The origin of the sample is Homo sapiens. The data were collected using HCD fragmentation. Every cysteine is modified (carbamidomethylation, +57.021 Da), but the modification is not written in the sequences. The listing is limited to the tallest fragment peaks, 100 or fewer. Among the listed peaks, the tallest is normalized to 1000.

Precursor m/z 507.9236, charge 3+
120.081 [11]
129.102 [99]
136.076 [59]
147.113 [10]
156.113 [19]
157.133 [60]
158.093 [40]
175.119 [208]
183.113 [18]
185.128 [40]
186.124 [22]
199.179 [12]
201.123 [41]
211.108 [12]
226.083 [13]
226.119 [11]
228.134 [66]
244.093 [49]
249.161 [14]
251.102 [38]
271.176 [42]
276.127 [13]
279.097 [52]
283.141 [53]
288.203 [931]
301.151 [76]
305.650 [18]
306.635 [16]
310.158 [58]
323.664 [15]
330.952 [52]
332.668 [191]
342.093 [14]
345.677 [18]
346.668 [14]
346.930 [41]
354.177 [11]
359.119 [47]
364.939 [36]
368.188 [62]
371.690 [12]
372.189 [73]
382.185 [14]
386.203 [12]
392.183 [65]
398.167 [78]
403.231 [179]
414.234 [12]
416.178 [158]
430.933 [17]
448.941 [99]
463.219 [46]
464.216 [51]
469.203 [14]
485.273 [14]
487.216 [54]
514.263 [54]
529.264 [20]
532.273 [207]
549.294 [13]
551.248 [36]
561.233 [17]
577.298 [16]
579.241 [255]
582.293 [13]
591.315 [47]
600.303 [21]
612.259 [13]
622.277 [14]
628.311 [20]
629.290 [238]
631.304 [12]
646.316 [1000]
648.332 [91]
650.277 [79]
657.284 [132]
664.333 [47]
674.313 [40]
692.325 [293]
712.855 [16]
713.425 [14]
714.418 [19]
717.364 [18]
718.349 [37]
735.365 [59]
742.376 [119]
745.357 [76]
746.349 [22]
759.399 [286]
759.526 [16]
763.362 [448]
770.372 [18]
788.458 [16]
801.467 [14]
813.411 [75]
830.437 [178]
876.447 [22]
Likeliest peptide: DGKDYLALNEDLR [possible, 50%]; alternatively DGKDYIALNEDLR [possible, 50%]
Mass alone cannot separate the I and L versions.
Neutral mass: 1520.749 Da
Peak labels (best match): imm. Y 136.076; int. LA-CO 157.133; y1-NH3 158.093; y1 175.119; int. LA 185.128; int. GK 186.124; int. NE-H2O 226.083; int. LN 228.134; int. NE 244.093; int. DY-CO 251.102; y2-NH3 271.176; int. DY 279.097; b3-H2O 283.141; y2 288.203; b3 301.151; y5 2+ 323.664; b6 2+ 346.668; int. NED 359.119; y6-NH3 2+ 371.690; b7 2+ 382.185; y3-NH3 386.203; int. DYL 392.183; b4-H2O 398.167; y3 403.231; b4 416.178; int. DYLA 463.219; int. GKDY 464.216; y4-H2O 514.263; y4 532.273; a5 551.248; b5-H2O 561.233; b5 579.241; y5-H2O 628.311; y5-NH3 629.290; y5 646.316; a6 664.333; b6 692.325; a7 735.365; y6-NH3 742.376; b7-H2O 745.357; y6 759.399; b7 763.362; y7-NH3 813.411; y7 830.437; b8 876.447